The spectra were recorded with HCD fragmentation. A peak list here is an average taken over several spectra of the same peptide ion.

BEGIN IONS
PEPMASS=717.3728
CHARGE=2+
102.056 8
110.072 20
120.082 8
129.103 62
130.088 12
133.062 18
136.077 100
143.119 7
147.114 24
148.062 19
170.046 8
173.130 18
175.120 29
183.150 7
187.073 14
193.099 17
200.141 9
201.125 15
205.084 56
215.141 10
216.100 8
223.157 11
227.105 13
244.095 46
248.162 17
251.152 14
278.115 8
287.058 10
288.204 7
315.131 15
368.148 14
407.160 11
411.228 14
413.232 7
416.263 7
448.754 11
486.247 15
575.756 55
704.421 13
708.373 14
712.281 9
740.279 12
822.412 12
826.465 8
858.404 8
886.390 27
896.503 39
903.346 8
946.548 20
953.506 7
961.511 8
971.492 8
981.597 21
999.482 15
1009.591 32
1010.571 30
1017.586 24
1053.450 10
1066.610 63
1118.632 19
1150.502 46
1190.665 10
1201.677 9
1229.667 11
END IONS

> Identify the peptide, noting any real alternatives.
AIRQNLEALGYGE
Estimated probability: 0.99

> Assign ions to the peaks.
102.06 -> E immonium; 136.08 -> Y immonium; 148.06 -> y1; 187.07 -> y2-H2O; 205.08 -> y2; 278.12 -> int(GYG); 368.15 -> y3; 407.16 -> y4-H2O; 413.23 -> b7^2+; 448.75 -> b8^2+; 708.37 -> p-H2O^2+; 896.50 -> b8; 981.60 -> a9; 1009.59 -> b9; 1066.61 -> b10; 1201.68 -> a11; 1229.67 -> b11

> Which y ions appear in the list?
y1, y2 and y3.